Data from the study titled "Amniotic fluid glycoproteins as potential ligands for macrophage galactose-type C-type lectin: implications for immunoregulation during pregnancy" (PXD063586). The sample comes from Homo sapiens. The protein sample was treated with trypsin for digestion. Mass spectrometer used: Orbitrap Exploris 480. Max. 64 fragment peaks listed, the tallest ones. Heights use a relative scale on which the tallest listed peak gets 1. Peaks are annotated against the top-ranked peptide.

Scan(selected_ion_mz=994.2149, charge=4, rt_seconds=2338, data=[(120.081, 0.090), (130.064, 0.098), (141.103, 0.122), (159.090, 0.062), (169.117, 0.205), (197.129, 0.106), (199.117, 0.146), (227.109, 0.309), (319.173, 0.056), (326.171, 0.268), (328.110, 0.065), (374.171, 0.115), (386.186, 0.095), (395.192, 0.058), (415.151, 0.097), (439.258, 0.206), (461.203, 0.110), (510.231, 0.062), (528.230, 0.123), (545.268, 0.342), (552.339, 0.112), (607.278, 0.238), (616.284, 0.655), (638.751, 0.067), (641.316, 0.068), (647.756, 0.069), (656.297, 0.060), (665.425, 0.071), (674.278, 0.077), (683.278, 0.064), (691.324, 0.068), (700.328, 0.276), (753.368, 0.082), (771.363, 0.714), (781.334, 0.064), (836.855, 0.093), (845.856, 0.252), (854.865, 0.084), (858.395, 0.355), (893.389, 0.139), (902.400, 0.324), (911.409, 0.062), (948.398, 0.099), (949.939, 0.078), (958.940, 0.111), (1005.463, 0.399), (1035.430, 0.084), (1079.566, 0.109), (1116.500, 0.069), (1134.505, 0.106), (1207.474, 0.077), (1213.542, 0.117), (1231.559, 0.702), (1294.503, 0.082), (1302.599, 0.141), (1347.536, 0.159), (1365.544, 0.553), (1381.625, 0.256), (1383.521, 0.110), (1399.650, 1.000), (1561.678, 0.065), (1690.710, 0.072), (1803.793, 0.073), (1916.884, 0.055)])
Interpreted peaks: y(3) +SGR = 319.173; y(5) +PE = 545.268; y(7) +PE = 771.363; y(7)++ = 386.186; y(8) +S = 858.395; y(9) +F = 1005.463; y(10) +E = 1134.505; y(11) +P = 1231.559; y(11)++ = 616.284; y(12) +A = 1302.599; y(13) +P = 1399.650; y(13)++ = 700.328; b(8) = 948.398; b(9) +S = 1035.430; b(11) +GD = 1207.474; b(12) +S = 1294.503; b(12)++ = 647.756; b(13) +A = 1365.544; b(13)++ = 683.278; b(15) +PV = 1561.678; b(15)++ = 781.334; b(16) +E = 1690.710; b(16)++ = 845.856; b(17) +L = 1803.793; b(17)++ = 902.400; b(18) +I = 1916.884; b(18)++ = 958.940; y(6)-H2O = 656.297; y(11)-H2O = 1213.542; y(11)-H2O++ = 607.278; y(13)-H2O = 1381.625; y(13)-H2O++ = 691.324; b(12)-H2O++ = 638.751; b(13)-H2O = 1347.536; b(13)-H2O++ = 674.278; b(16)-H2O++ = 836.855; b(17)-H2O++ = 893.389; b(18)-H2O++ = 949.939; int(PV) = 197.129; int(PVE) = 326.171; int(PEF) = 374.171; int(PAPE) = 395.192; int(PVEL) = 439.258; int(PEFS) = 461.203; int(PVELI) = 552.339; int(PVELIL) = 665.425; immonium F = 120.081; immonium W = 159.090
Possible sequences:
  LHDN[Ammonia-loss]QNGWSGDSAPVELILSDETLPAPEFSPEPESGR - 30%
  LHDNQN[Ammonia-loss]GWSGDSAPVELILSDETLPAPEFSPEPESGR - 30%
  LHDNQ[Ammonia-loss]NGWSGDSAPVELILSDETLPAPEFSPEPESGR - 10%
Same sequence; the site is what is uncertain.
Neutral mass: 3972.830 Da